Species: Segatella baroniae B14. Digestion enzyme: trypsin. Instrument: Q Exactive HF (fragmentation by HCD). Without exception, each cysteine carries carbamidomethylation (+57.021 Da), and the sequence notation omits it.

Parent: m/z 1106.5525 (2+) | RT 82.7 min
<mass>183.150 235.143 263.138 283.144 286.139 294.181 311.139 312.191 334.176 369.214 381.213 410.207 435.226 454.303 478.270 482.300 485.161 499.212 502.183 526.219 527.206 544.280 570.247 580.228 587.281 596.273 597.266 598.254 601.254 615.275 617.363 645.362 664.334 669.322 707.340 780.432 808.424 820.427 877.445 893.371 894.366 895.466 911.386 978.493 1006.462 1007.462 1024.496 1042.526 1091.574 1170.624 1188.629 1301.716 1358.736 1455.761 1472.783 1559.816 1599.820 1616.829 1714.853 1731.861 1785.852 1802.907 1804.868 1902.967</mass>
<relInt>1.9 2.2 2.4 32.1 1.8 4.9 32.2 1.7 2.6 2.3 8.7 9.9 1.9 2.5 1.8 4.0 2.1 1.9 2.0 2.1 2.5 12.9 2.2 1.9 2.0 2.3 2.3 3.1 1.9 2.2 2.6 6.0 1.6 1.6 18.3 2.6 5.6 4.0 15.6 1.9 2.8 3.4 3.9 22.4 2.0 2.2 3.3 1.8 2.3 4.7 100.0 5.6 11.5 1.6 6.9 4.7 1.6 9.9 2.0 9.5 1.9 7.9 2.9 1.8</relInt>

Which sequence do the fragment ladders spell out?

The precursor at m/z 1106.5525, charge 2+, has a neutral mass of 2211.090 Da.

y series, C-terminal end first, starting from the mass of water plus a proton (19.018):
y2 294.181: +275.163 = a gap that could be F + K
y3 381.213: +87.032 = S
y4 544.280: +163.067 = Y
y5 707.340: +163.060 = Y
y6 820.427: +113.087 = L/I
y7 877.445: +57.018 = G
y8 978.493: +101.048 = T
y9 1091.574: +113.081 = L/I
y10 1188.629: +97.055 = P
y11 1301.716: +113.087 = L/I
y12 1358.736: +57.020 = G
y13 1472.783: +114.047 = N
y14 1559.816: +87.033 = S
y15 1616.829: +57.013 = G
y16 1731.861: +115.032 = D
y17 1802.907: +71.046 = A
How far from the last y ion to MH+? 409.19 = an unassigned stretch

b series, reading in from the N-terminus, initial value a proton (1.007):
b2 311.139: +310.132 = a gap that could be F + Y
b3 410.207: +99.068 = V
b(n) 596.273: +186.066 = a gap that could be W, or A + D, or E + G
b(n) 911.386: +315.113 = a gap that could be E + W

Partial sequence: {310.132}VADGSNGLPLTGLYYS{275.163}. I and L are not distinguished.

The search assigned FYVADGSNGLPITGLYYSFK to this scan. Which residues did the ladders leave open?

- FY: calculated 310.132, observed 310.132
- FK: calculated 275.163, observed 275.163
Total: 2211.089 Da calculated, 2211.090 Da from the precursor.

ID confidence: 99%
Fragment annotation:
1188.629,y10
311.139,b2
283.144,a2
978.493,y8
707.340,y5
877.445,y7
544.280,y4
1358.736,y12
1616.829,y15
410.207,b3
1731.861,y16
381.213,y3
1802.907,y17
1472.783,y13
645.362,internal-PITGLY
1301.716,y11
294.181,y2
1170.624,y10-18
1559.816,y14
820.427,y6
482.300,internal-PITGL
911.386,b9
1024.496,y19-17^2
894.366,b9-17
334.176,internal-YVA
263.138,internal-YV
1091.574,y9
596.273,b5
369.214,internal-PITG
235.143,internal-YV-28
1007.462,b10-18 M+1
1006.462,b10-18
893.371,b9-18
435.226,internal-TGLY
286.139,internal-VAD
312.191,internal-PIT
1599.820,y15-17
1455.761,y13-17